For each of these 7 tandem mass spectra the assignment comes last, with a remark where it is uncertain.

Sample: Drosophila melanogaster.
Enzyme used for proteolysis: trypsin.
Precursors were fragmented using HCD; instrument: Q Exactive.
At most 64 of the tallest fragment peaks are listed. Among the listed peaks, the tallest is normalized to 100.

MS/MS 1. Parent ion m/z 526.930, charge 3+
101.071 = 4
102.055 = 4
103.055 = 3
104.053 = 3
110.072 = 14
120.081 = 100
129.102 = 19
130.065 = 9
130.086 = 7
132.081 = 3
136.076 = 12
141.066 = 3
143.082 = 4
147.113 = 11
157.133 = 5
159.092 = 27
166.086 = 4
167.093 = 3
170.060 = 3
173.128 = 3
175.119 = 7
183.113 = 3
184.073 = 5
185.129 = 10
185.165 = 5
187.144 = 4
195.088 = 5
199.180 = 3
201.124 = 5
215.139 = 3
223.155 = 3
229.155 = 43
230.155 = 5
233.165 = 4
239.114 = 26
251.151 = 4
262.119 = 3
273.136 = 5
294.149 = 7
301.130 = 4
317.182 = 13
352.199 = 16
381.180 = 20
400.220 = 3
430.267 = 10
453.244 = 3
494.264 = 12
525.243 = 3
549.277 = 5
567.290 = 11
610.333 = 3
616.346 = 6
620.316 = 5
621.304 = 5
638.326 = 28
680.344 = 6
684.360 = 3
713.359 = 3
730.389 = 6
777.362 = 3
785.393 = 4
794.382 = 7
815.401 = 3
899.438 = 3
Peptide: ADLDYALMMLHQR via the M+2 peak, 25%
Precursor neutral mass: 1577.768 Da (M+2 peak)
Peak identities:
101.071 = 4 <imm Q>
102.055 = 4 <?>
103.055 = 3 <?>
104.053 = 3 <imm M>
110.072 = 14 <imm H>
120.081 = 100 <?>
129.102 = 19 <?>
130.065 = 9 <?>
130.086 = 7 <?>
132.081 = 3 <?>
136.076 = 12 <imm Y>
141.066 = 3 <?>
143.082 = 4 <?>
147.113 = 11 <?>
157.133 = 5 <?>
159.092 = 27 <?>
166.086 = 4 <?>
167.093 = 3 <?>
170.060 = 3 <?>
173.128 = 3 <?>
175.119 = 7 <y1>
183.113 = 3 <?>
184.073 = 5 <?>
185.129 = 10 <?>
185.165 = 5 <?>
187.144 = 4 <?>
195.088 = 5 <?>
199.180 = 3 <?>
201.124 = 5 <?>
215.139 = 3 <?>
223.155 = 3 <?>
229.155 = 43 <?>
230.155 = 5 <?>
233.165 = 4 <?>
239.114 = 26 <?>
251.151 = 4 <?>
262.119 = 3 <?>
273.136 = 5 <?>
294.149 = 7 <?>
301.130 = 4 <?>
317.182 = 13 <?>
352.199 = 16 <?>
381.180 = 20 <?>
400.220 = 3 <?>
430.267 = 10 <?>
453.244 = 3 <?>
494.264 = 12 <?>
525.243 = 3 <?>
549.277 = 5 <?>
567.290 = 11 <?>
610.333 = 3 <?>
616.346 = 6 <?>
620.316 = 5 <?>
621.304 = 5 <?>
638.326 = 28 <?>
680.344 = 6 <?>
684.360 = 3 <y5>
713.359 = 3 <?>
730.389 = 6 <?>
777.362 = 3 <?>
785.393 = 4 <?>
794.382 = 7 <?>
815.401 = 3 <y6>
899.438 = 3 <?>

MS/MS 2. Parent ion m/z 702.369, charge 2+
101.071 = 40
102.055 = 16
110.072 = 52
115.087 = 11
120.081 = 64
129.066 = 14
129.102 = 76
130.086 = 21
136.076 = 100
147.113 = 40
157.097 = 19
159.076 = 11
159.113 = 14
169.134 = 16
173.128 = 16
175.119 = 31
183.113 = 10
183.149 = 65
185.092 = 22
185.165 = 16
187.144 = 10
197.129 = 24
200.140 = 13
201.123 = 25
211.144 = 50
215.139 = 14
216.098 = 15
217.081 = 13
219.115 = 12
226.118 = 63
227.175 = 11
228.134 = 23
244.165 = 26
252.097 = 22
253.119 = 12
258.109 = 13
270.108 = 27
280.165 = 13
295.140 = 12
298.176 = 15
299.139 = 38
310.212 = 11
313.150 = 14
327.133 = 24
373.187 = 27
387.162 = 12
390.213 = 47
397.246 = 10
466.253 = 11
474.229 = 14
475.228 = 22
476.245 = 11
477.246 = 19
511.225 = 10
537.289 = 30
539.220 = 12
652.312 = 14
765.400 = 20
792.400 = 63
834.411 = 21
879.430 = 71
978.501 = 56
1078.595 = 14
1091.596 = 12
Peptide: GASPIVSPFATSNR, 99%
Intensity explained: 29%
Precursor neutral mass: 1402.723 Da
Specificity: one end was not made by the enzyme
Order not fixed by the main ion series: G1-A2, P8-A10, T11-N13
Peak identities:
101.071 = 40 <a2>
102.055 = 16 <?>
110.072 = 52 <?>
115.087 = 11 <?>
120.081 = 64 <imm F>
129.066 = 14 <b2>
129.102 = 76 <?>
130.086 = 21 <?>
136.076 = 100 <?>
147.113 = 40 <?>
157.097 = 19 <?>
159.076 = 11 <?>
159.113 = 14 <?>
169.134 = 16 <?>
173.128 = 16 <?>
175.119 = 31 <y1>
183.113 = 10 <?>
183.149 = 65 <?>
185.092 = 22 <?>
185.165 = 16 <?>
187.144 = 10 <?>
197.129 = 24 <?>
200.140 = 13 <?>
201.123 = 25 <?>
211.144 = 50 <?>
215.139 = 14 <?>
216.098 = 15 <b3>
217.081 = 13 <?>
219.115 = 12 <?>
226.118 = 63 <?>
227.175 = 11 <?>
228.134 = 23 <?>
244.165 = 26 <?>
252.097 = 22 <?>
253.119 = 12 <?>
258.109 = 13 <?>
270.108 = 27 <?>
280.165 = 13 <SPI-H2O internal>
295.140 = 12 <b4-H2O>
298.176 = 15 <SPI internal>
299.139 = 38 <?>
310.212 = 11 <PIV internal>
313.150 = 14 <b4>
327.133 = 24 <?>
373.187 = 27 <?>
387.162 = 12 <?>
390.213 = 47 <?>
397.246 = 10 <SPIV internal>
466.253 = 11 <?>
474.229 = 14 <?>
475.228 = 22 <?>
476.245 = 11 <?>
477.246 = 19 <y4>
511.225 = 10 <?>
537.289 = 30 <y10-H2O²⁺>
539.220 = 12 <?>
652.312 = 14 <?>
765.400 = 20 <?>
792.400 = 63 <y7>
834.411 = 21 <?>
879.430 = 71 <y8>
978.501 = 56 <y9>
1078.595 = 14 <?>
1091.596 = 12 <?>

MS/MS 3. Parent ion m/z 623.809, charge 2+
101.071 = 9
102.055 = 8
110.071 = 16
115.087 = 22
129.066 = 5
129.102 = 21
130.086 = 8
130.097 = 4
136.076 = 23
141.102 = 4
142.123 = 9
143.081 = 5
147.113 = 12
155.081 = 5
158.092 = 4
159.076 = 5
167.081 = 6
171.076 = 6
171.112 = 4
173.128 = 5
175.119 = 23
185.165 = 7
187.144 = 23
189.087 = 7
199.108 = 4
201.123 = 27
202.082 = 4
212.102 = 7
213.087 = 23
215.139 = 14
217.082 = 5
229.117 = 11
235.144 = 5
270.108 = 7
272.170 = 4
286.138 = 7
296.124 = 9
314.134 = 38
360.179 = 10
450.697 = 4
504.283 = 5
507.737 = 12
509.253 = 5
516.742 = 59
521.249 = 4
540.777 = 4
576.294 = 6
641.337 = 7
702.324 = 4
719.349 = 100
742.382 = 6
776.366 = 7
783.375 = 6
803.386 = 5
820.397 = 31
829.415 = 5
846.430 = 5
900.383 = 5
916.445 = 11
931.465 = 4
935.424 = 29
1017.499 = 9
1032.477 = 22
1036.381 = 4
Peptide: DLTSSTHSLER via the M+1 peak, 95%
Intensity explained: 18%
Precursor neutral mass: 1245.603 Da (M+1 peak)
Order not fixed by the main ion series: D1-L2, S8-E10
Peak identities:
101.071 = 9 <?>
102.055 = 8 <imm E>
110.071 = 16 <imm H>
115.087 = 22 <?>
129.066 = 5 <?>
129.102 = 21 <?>
130.086 = 8 <?>
130.097 = 4 <?>
136.076 = 23 <?>
141.102 = 4 <?>
142.123 = 9 <?>
143.081 = 5 <?>
147.113 = 12 <?>
155.081 = 5 <?>
158.092 = 4 <y1-NH3>
159.076 = 5 <?>
167.081 = 6 <?>
171.076 = 6 <?>
171.112 = 4 <?>
173.128 = 5 <?>
175.119 = 23 <y1>
185.165 = 7 <?>
187.144 = 23 <?>
189.087 = 7 <?>
199.108 = 4 <?>
201.123 = 27 <a2>
202.082 = 4 <?>
212.102 = 7 <?>
213.087 = 23 <?>
215.139 = 14 <?>
217.082 = 5 <?>
229.117 = 11 <b2>
235.144 = 5 <?>
270.108 = 7 <?>
272.170 = 4 <?>
286.138 = 7 <?>
296.124 = 9 <?>
314.134 = 38 <?>
360.179 = 10 <?>
450.697 = 4 <?>
504.283 = 5 <y4>
507.737 = 12 <?>
509.253 = 5 <y9²⁺>
516.742 = 59 <?>
521.249 = 4 <?>
540.777 = 4 <?>
576.294 = 6 <?>
641.337 = 7 <y5>
702.324 = 4 <?>
719.349 = 100 <?>
742.382 = 6 <y6>
776.366 = 7 <?>
783.375 = 6 <?>
803.386 = 5 <?>
820.397 = 31 <?>
829.415 = 5 <y7>
846.430 = 5 <?>
900.383 = 5 <?>
916.445 = 11 <y8>
931.465 = 4 <?>
935.424 = 29 <?>
1017.499 = 9 <y9>
1032.477 = 22 <?>
1036.381 = 4 <?>

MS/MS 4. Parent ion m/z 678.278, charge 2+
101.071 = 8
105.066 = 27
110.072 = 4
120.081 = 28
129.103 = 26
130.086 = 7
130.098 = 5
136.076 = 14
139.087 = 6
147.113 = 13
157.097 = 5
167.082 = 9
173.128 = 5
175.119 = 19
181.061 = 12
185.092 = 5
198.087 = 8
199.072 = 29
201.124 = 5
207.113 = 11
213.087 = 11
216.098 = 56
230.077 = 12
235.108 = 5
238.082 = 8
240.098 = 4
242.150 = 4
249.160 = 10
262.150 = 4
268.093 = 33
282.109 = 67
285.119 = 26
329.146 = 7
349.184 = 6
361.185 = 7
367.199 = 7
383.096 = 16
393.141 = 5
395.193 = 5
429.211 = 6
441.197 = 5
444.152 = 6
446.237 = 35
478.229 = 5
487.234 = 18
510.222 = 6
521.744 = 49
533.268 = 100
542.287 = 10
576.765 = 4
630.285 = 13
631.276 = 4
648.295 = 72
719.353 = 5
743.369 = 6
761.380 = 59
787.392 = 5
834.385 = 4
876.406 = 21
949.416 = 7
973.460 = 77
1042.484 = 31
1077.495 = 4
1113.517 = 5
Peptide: SQS[+79.9663]PDIDSPSSR, 99%
Intensity explained: 64%
Precursor neutral mass: 1354.541 Da
Order not fixed by the main ion series: S1-Q2
Peak identities:
101.071 = 8 <imm Q>
105.066 = 27 <?>
110.072 = 4 <?>
120.081 = 28 <?>
129.103 = 26 <?>
130.086 = 7 <?>
130.098 = 5 <?>
136.076 = 14 <?>
139.087 = 6 <?>
147.113 = 13 <?>
157.097 = 5 <SP-CO internal>
167.082 = 9 <SP-H2O internal>
173.128 = 5 <?>
175.119 = 19 <y1>
181.061 = 12 <?>
185.092 = 5 <SP internal>
198.087 = 8 <b2-H2O>
199.072 = 29 <b2-NH3>
201.124 = 5 <?>
207.113 = 11 <?>
213.087 = 11 <PD internal>
216.098 = 56 <b2>
230.077 = 12 <?>
235.108 = 5 <?>
238.082 = 8 <?>
240.098 = 4 <?>
242.150 = 4 <?>
249.160 = 10 <?>
262.150 = 4 <y2>
268.093 = 33 <?>
282.109 = 67 <?>
285.119 = 26 <b3-H3PO4>
329.146 = 7 <?>
349.184 = 6 <y3>
361.185 = 7 <?>
367.199 = 7 <?>
383.096 = 16 <b3>
393.141 = 5 <?>
395.193 = 5 <?>
429.211 = 6 <y4-NH3>
441.197 = 5 <PDID internal>
444.152 = 6 <?>
446.237 = 35 <y4>
478.229 = 5 <y9-H2O²⁺>
487.234 = 18 <y9²⁺>
510.222 = 6 <?>
521.744 = 49 <y10-H3PO4²⁺>
533.268 = 100 <y5>
542.287 = 10 <?>
576.765 = 4 <?>
630.285 = 13 <y6-H2O>
631.276 = 4 <?>
648.295 = 72 <y6>
719.353 = 5 <?>
743.369 = 6 <y7-H2O>
761.380 = 59 <y7>
787.392 = 5 <?>
834.385 = 4 <?>
876.406 = 21 <y8>
949.416 = 7 <?>
973.460 = 77 <y9>
1042.484 = 31 <y10-H3PO4>
1077.495 = 4 <?>
1113.517 = 5 <?>

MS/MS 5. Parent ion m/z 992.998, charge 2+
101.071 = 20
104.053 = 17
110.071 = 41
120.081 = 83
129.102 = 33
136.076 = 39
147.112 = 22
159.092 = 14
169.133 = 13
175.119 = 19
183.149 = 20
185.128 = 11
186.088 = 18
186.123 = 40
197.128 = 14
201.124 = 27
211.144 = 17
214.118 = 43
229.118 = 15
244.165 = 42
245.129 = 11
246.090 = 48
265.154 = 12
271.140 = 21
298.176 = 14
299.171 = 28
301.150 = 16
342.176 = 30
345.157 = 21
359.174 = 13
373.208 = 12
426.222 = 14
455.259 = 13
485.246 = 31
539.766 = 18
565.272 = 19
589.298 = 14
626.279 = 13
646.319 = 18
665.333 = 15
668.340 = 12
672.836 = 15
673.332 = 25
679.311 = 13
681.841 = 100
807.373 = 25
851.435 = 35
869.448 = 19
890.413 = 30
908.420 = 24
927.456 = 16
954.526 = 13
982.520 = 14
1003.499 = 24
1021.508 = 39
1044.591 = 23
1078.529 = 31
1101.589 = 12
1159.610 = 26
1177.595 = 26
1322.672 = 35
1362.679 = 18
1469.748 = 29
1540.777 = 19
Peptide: LADHQNQTIGVNALMNVF, 99%
Intensity explained: 48%
Precursor neutral mass: 1983.981 Da
Specificity: one end was not made by the enzyme
Order not fixed by the main ion series: L1-A2, D3-Q5, L14-N16, V17-F18
Peak identities:
101.071 = 20 <imm Q>
104.053 = 17 <imm M>
110.071 = 41 <imm H>
120.081 = 83 <imm F>
129.102 = 33 <?>
136.076 = 39 <?>
147.112 = 22 <?>
159.092 = 14 <?>
169.133 = 13 <?>
175.119 = 19 <?>
183.149 = 20 <?>
185.128 = 11 <b2>
186.088 = 18 <?>
186.123 = 40 <?>
197.128 = 14 <?>
201.124 = 27 <?>
211.144 = 17 <?>
214.118 = 43 <?>
229.118 = 15 <?>
244.165 = 42 <?>
245.129 = 11 <?>
246.090 = 48 <?>
265.154 = 12 <y2>
271.140 = 21 <GVN internal>
298.176 = 14 <?>
299.171 = 28 <NAL internal>
301.150 = 16 <?>
342.176 = 30 <GVNA internal>
345.157 = 21 <MNV internal>
359.174 = 13 <LMN internal>
373.208 = 12 <?>
426.222 = 14 <?>
455.259 = 13 <?>
485.246 = 31 <?>
539.766 = 18 <b10²⁺>
565.272 = 19 <b5>
589.298 = 14 <b11²⁺>
626.279 = 13 <?>
646.319 = 18 <b12²⁺>
665.333 = 15 <?>
668.340 = 12 <?>
672.836 = 15 <b13-H2O²⁺>
673.332 = 25 <b13-NH3²⁺>
679.311 = 13 <b6>
681.841 = 100 <b13²⁺>
807.373 = 25 <b7>
851.435 = 35 <?>
869.448 = 19 <?>
890.413 = 30 <b8-H2O>
908.420 = 24 <b8>
927.456 = 16 <y17-H2O²⁺>
954.526 = 13 <?>
982.520 = 14 <?>
1003.499 = 24 <b9-H2O>
1021.508 = 39 <b9>
1044.591 = 23 <?>
1078.529 = 31 <b10>
1101.589 = 12 <?>
1159.610 = 26 <?>
1177.595 = 26 <b11>
1322.672 = 35 <?>
1362.679 = 18 <b13>
1469.748 = 29 <?>
1540.777 = 19 <?>

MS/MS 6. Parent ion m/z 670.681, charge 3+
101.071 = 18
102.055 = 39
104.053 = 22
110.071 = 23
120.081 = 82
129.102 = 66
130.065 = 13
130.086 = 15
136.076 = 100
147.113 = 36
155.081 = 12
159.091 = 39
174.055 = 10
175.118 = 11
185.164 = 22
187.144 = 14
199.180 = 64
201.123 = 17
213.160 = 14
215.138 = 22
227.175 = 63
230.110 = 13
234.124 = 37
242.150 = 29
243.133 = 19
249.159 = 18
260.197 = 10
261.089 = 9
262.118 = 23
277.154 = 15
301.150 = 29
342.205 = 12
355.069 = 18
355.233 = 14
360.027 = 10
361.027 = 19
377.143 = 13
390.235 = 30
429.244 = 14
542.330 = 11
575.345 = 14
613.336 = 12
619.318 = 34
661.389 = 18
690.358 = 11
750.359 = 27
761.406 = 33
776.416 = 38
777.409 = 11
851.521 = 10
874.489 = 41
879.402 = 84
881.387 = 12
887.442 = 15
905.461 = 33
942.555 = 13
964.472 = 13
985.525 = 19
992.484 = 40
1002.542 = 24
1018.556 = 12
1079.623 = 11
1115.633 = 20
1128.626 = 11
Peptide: RTDVFMELLEN[+0.9840]GTIGSVK, 99%
Intensity explained: 36%
Precursor neutral mass: 2009.021 Da
Order not fixed by the main ion series: R1-F5, G12-I14, G15-V17
Peak identities:
101.071 = 18 <?>
102.055 = 39 <imm E>
104.053 = 22 <imm M>
110.071 = 23 <?>
120.081 = 82 <imm F>
129.102 = 66 <y1-H2O>
130.065 = 13 <?>
130.086 = 15 <y1-NH3>
136.076 = 100 <?>
147.113 = 36 <y1>
155.081 = 12 <?>
159.091 = 39 <?>
174.055 = 10 <?>
175.118 = 11 <?>
185.164 = 22 <?>
187.144 = 14 <?>
199.180 = 64 <?>
201.123 = 17 <?>
213.160 = 14 <?>
215.138 = 22 <?>
227.175 = 63 <?>
230.110 = 13 <?>
234.124 = 37 <?>
242.150 = 29 <?>
243.133 = 19 <?>
249.159 = 18 <?>
260.197 = 10 <?>
261.089 = 9 <?>
262.118 = 23 <?>
277.154 = 15 <?>
301.150 = 29 <?>
342.205 = 12 <?>
355.069 = 18 <?>
355.233 = 14 <?>
360.027 = 10 <?>
361.027 = 19 <?>
377.143 = 13 <?>
390.235 = 30 <y4>
429.244 = 14 <?>
542.330 = 11 <?>
575.345 = 14 <?>
613.336 = 12 <?>
619.318 = 34 <b5>
661.389 = 18 <y7>
690.358 = 11 <?>
750.359 = 27 <b6>
761.406 = 33 <?>
776.416 = 38 <y8>
777.409 = 11 <?>
851.521 = 10 <?>
874.489 = 41 <?>
879.402 = 84 <b7>
881.387 = 12 <?>
887.442 = 15 <y9-H2O>
905.461 = 33 <y9>
942.555 = 13 <?>
964.472 = 13 <?>
985.525 = 19 <?>
992.484 = 40 <b8>
1002.542 = 24 <?>
1018.556 = 12 <?>
1079.623 = 11 <?>
1115.633 = 20 <?>
1128.626 = 11 <?>

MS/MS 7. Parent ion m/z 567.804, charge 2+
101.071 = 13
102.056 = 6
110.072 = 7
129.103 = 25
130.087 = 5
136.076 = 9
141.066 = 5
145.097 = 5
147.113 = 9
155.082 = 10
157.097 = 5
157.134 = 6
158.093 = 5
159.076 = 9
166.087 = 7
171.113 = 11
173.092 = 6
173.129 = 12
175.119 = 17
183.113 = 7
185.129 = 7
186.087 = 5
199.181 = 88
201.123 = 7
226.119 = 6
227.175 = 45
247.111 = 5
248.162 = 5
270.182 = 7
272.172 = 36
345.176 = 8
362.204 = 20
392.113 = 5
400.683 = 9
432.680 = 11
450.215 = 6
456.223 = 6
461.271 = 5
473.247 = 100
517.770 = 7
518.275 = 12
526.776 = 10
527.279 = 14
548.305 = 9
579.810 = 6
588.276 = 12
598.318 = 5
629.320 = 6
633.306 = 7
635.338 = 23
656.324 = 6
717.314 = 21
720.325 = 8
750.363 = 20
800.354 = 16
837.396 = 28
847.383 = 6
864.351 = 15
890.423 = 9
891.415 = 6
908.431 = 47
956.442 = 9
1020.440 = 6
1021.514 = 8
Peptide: ILASN[+0.9840]SSVNTK, 99%
Intensity explained: 42%
Precursor neutral mass: 1133.593 Da
Order not fixed by the main ion series: none
Peak identities:
101.071 = 13 <?>
102.056 = 6 <?>
110.072 = 7 <?>
129.103 = 25 <y1-H2O>
130.087 = 5 <y1-NH3>
136.076 = 9 <?>
141.066 = 5 <?>
145.097 = 5 <?>
147.113 = 9 <y1>
155.082 = 10 <?>
157.097 = 5 <?>
157.134 = 6 <?>
158.093 = 5 <?>
159.076 = 9 <?>
166.087 = 7 <?>
171.113 = 11 <?>
173.092 = 6 <?>
173.129 = 12 <?>
175.119 = 17 <?>
183.113 = 7 <?>
185.129 = 7 <?>
186.087 = 5 <?>
199.181 = 88 <a2>
201.123 = 7 <?>
226.119 = 6 <?>
227.175 = 45 <b2>
247.111 = 5 <?>
248.162 = 5 <y2>
270.182 = 7 <?>
272.172 = 36 <?>
345.176 = 8 <y3-NH3>
362.204 = 20 <y3>
392.113 = 5 <?>
400.683 = 9 <?>
432.680 = 11 <?>
450.215 = 6 <?>
456.223 = 6 <?>
461.271 = 5 <y4>
473.247 = 100 <?>
517.770 = 7 <?>
518.275 = 12 <?>
526.776 = 10 <?>
527.279 = 14 <?>
548.305 = 9 <y5>
579.810 = 6 <?>
588.276 = 12 <?>
598.318 = 5 <?>
629.320 = 6 <?>
633.306 = 7 <?>
635.338 = 23 <y6>
656.324 = 6 <b7-H2O>
717.314 = 21 <?>
720.325 = 8 <?>
750.363 = 20 <y7>
800.354 = 16 <?>
837.396 = 28 <y8>
847.383 = 6 <?>
864.351 = 15 <?>
890.423 = 9 <y9-H2O>
891.415 = 6 <y9-NH3>
908.431 = 47 <y9>
956.442 = 9 <?>
1020.440 = 6 <?>
1021.514 = 8 <y10>